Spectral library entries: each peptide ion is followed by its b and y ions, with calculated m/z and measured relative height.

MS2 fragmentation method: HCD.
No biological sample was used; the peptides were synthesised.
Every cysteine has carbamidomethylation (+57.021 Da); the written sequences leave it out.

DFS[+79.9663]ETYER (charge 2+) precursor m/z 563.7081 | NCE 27
568.273 [100] <y4>
864.313 [92] <y6>
263.103 [60] <b2>
467.225 [52] <y3>
697.315 [41] <y5>
175.119 [25] <y1>
304.162 [19] <y2>
430.101 [10] <b3>
660.191 [1] <b5>

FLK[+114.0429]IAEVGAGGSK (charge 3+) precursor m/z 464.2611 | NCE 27
476.246 [100] <y6>
575.315 [31] <y7>
816.461 [23] <b6>
348.188 [20] <y4>
419.225 [14] <y5>
704.357 [13] <y8>
565.812 [10] <y11++>
775.394 [9] <y9>
503.298 [8] <b3>
288.161 [7] <y7++>
261.160 [6] <b2>
687.419 [6] <b5>
616.382 [5] <b4>
234.145 [3] <y2>
291.166 [3] <y3>
408.734 [3] <b6++>
622.354 [3] <y12++>
147.113 [2] <y1>
238.627 [2] <y6++>
888.479 [2] <y10>
210.116 [1] <y5++>
344.213 [1] <b5++>
915.530 [1] <b7>

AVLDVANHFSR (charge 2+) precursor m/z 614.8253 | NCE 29
529.773 [100] <y9++>
945.454 [74] <y8>
731.358 [71] <y6>
1058.538 [65] <y9>
171.113 [53] <b2>
830.427 [42] <y7>
660.321 [33] <y5>
399.224 [28] <b4>
415.717 [28] <y7++>
473.230 [27] <y8++>
546.278 [17] <y4>
579.307 [15] <y10++>
409.219 [13] <y3>
262.151 [9] <y2>
175.119 [7] <y1>
284.197 [7] <b3>
366.183 [5] <y6++>
498.292 [5] <b5>
569.329 [2] <b6>
820.431 [2] <b8>
967.500 [2] <b9>

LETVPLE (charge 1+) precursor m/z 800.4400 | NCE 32
358.197 [100] <y3>
344.182 [33] <b3>
243.134 [25] <b2>
261.145 [17] <y2>
457.266 [5] <y4>
148.060 [2] <y1>
443.250 [2] <b4>

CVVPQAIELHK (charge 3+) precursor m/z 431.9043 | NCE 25
468.269 [100] <y8++>
526.298 [61] <y4>
359.175 [55] <b3>
517.803 [53] <y9++>
710.420 [50] <y6>
639.382 [47] <y5>
260.106 [37] <b2>
655.323 [31] <b6>
320.195 [21] <y5++>
584.286 [21] <b5>
284.172 [18] <y2>
397.256 [16] <y3>
147.113 [13] <y1>
355.713 [8] <y6++>
456.228 [8] <b4>
838.478 [6] <y7>
935.531 [5] <y8>
263.653 [2] <y4++>
419.743 [2] <y7++>
567.338 [1] <y10++>

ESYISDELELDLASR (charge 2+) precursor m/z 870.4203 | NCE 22
1247.611 [100] <y11>
380.145 [37] <b3>
803.426 [35] <y7>
916.510 [29] <y8>
1160.579 [28] <y10>
674.383 [24] <y6>
561.299 [21] <y5>
1360.695 [21] <y12>
333.188 [17] <y3>
493.229 [17] <b4>
762.383 [16] <y13++>
1045.552 [16] <y9>
262.151 [14] <y2>
446.272 [11] <y4>
824.331 [8] <b7>
937.415 [8] <b8>
695.288 [7] <b6>
1066.458 [7] <b9>
175.119 [5] <y1>
580.261 [5] <b5>
680.851 [5] <y12++>
1179.542 [5] <b10>
217.082 [4] <b2>
1478.690 [4] <b13>
1407.653 [3] <b12>
1294.568 [2] <b11>
1523.759 [2] <y13>

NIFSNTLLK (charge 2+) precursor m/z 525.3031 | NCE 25
822.472 [100] <y7>
228.134 [26] <b2>
675.404 [17] <y6>
375.203 [4] <b3>
588.372 [3] <y5>
147.113 [2] <y1>
260.197 [2] <y2>
411.740 [2] <y7++>
468.282 [2] <y8++>
474.329 [2] <y4>

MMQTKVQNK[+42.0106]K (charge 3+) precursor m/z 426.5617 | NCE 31
658.388 [100] <y5>
573.819 [88] <y9++>
444.269 [63] <y7++>
887.531 [61] <y7>
431.261 [55] <y3>
559.320 [53] <y4>
317.218 [50] <y2>
147.113 [46] <y1>
786.483 [43] <y6>
393.745 [36] <y6++>
508.298 [32] <y8++>
263.088 [14] <b2>